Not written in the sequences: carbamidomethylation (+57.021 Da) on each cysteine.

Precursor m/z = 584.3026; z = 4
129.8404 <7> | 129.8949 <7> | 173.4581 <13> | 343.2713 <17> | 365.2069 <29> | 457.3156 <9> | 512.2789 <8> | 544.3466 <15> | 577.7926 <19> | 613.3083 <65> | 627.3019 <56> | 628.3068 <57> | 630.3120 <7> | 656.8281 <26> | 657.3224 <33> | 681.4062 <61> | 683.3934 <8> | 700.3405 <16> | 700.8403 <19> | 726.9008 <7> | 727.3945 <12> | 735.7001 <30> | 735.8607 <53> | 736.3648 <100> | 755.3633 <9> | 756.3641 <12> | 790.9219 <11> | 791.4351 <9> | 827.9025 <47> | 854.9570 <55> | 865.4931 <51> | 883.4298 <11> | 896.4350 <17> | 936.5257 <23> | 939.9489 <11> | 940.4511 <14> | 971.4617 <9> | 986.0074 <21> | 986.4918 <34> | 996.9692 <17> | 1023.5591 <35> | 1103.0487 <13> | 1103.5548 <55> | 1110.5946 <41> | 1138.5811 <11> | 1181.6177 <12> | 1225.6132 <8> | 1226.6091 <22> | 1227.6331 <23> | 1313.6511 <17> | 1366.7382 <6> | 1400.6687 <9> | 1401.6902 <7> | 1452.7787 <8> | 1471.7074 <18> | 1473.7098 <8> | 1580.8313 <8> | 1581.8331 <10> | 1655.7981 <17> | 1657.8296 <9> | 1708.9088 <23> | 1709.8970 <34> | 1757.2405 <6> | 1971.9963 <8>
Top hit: IIVNSHSPASSAAISQQDFHPK [almost certain, 99%]
Molecular formula: C102H160N30O33; Calculated mass: 2333.1764 Da; Backbone bonds with an ion: 15 of 21; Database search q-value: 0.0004; Observed mass: 2333.181 Da; Order not shown by the fragments: I1-V3, S7-P8, A13-S15, H20-P21
Ion assignments: 343.2713 -> c3 | 365.2069 -> z3 | 457.3156 -> c4 | 512.2789 -> z4 | 544.3466 -> c5 | 577.7926 -> z10 2+ | 613.3083 -> z11 2+ | 627.3019 -> z5 | 628.3068 -> z5+H | 656.8281 -> z12 2+ | 681.4062 -> c6 | 700.3405 -> z13 2+ | 700.8403 -> z13 2+ isotope | 726.9008 -> c15 2+ | 735.7001 -> c21 3+ | 735.8607 -> z14 2+ | 755.3633 -> z6 | 790.9219 -> c16 2+ | 827.9025 -> z16 2+ | 854.9570 -> c17 2+ | 865.4931 -> c8 | 883.4298 -> z7 | 896.4350 -> z17 2+ | 936.5257 -> c9 | 939.9489 -> z18 2+ | 940.4511 -> z18 2+ isotope | 971.4617 -> z8+H | 986.0074 -> c19 2+ | 996.9692 -> z19 2+ | 1023.5591 -> c10 | 1103.0487 -> c21 2+ | 1110.5946 -> c11 | 1181.6177 -> c12 | 1225.6132 -> z11 | 1313.6511 -> z12+H | 1452.7787 -> c15 | 1580.8313 -> c16 | 1581.8331 -> c16 isotope | 1655.7981 -> z16+H | 1708.9088 -> c17

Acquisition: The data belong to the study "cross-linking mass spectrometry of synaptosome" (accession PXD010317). Organism(s): Mus musculus. Sample details: run type: fraction series; strain: C57BL/6; material: cerebellum; extract: synaptosome fraction; treatment: DSSO cross-linking; fraction: SCX fraction 17. Digestion protease: trypsin. Acquisition details: instrument LTQ Orbitrap Elite, fragmentation ETD.